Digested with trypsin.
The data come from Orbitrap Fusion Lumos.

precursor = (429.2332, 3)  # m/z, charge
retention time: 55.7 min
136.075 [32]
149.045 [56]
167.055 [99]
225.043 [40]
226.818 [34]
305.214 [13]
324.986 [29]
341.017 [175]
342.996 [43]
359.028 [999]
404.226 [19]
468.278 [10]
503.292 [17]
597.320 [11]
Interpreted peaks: y3 = 404.226 | y4 = 503.292 | b1 = 468.278 | b2 = 597.320 | imm(Y) = 136.075 | cleaved tag = 305.214
Top candidate: (+304.21)-YEWVQTR
Posterior probability: 0.90
PTMs: a TMTpro tag on the N-terminus; Formula: C53[13C]7H89N13[15N]2O16; Bond coverage: 4 of 6; Observed mass: 1284.678 Da